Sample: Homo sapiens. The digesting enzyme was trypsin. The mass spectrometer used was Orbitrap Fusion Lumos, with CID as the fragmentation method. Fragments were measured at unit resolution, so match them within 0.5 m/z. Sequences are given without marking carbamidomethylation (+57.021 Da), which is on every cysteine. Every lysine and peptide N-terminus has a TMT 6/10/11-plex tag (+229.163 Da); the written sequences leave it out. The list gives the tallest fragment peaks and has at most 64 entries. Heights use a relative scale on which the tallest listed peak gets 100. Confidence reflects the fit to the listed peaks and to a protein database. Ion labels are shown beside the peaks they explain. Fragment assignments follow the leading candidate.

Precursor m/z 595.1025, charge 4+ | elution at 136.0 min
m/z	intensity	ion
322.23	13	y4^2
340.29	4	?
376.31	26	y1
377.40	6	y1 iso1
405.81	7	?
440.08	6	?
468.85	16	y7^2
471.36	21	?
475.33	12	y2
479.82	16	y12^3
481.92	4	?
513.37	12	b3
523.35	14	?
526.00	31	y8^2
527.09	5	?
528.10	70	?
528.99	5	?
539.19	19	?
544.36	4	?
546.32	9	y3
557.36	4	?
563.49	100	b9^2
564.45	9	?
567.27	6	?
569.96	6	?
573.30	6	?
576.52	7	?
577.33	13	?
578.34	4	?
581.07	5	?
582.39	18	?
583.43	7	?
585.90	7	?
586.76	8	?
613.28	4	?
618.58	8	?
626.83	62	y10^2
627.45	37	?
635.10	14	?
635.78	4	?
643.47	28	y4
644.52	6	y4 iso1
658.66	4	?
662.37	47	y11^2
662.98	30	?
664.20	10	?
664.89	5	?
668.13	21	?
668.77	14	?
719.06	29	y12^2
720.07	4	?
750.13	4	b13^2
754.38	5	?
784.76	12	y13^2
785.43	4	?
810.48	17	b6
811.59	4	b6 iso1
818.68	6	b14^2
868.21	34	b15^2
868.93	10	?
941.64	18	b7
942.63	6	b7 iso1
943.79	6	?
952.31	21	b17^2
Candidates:
1. LGISPLMLAAMNGHVPAVK, 0.99
PTMs: only the fixed ones; Elemental formula: C102[13C]8H187N25[15N]2O26S2; Monoisotopic mass: 2376.3791 Da; Explained intensity: 55%; Cleavages seen: 13 of 18; Organism: Homo sapiens